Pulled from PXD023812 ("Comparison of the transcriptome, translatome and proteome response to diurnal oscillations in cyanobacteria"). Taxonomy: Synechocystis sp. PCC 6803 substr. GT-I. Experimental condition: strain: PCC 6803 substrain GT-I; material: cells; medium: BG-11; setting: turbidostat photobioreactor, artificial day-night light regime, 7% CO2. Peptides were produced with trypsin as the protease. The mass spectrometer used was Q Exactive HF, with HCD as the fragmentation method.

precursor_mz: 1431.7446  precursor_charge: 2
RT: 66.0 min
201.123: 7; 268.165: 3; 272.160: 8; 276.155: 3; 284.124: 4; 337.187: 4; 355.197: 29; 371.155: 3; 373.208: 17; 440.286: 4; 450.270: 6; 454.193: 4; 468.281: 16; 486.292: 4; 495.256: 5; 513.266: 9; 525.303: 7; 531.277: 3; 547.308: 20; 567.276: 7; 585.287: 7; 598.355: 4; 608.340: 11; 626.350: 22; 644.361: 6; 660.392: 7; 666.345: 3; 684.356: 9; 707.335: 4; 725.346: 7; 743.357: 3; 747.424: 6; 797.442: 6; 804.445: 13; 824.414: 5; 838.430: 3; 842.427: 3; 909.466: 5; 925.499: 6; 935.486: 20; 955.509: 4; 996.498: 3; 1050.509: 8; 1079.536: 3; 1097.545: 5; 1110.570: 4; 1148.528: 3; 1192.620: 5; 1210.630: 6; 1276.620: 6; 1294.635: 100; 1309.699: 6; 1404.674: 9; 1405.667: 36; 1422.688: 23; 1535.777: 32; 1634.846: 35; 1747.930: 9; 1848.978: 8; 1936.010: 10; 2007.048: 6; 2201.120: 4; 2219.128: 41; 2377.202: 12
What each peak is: 201.123 -> b2, 272.160 -> b3, 276.155 -> y2, 284.124 -> internal-PDA, 355.197 -> b4-H2O, 371.155 -> internal-GTPD, 373.208 -> b4, 468.281 -> b5-H2O, 486.292 -> b5, 525.303 -> b6-H2O, 547.308 -> y5, 585.287 -> internal-PDASTI, 626.350 -> b7-H2O, 644.361 -> b7, 660.392 -> y6, 747.424 -> y7, 804.445 -> y8, 838.430 -> b9-H2O, 909.466 -> b10-H2O, 935.486 -> y9, 996.498 -> b11-H2O, 1050.509 -> y10, 1097.545 -> b12-H2O, 1210.630 -> b13-H2O, 1276.620 -> y12-H2O, 1294.635 -> y12, 1309.699 -> b14-H2O, 1404.674 -> y13-H2O, 1405.667 -> y13-NH3, 1422.688 -> y13, 1535.777 -> y14, 1634.846 -> y15, 1747.930 -> y16, 1848.978 -> y17, 1936.010 -> y18, 2007.048 -> y19, 2201.120 -> y21-H2O, 2219.128 -> y21, 2377.202 -> y23
Shortlist: {"SLATIGTPDASTIVIQPFDMGSIGTIEK": "almost certain"}
Explained intensity: 82%
Backbone bonds with an ion: 20 of 27
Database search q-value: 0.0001
Source protein: Ribosome-recycling factor (frr, P74456)
Protein's organism: Synechocystis sp.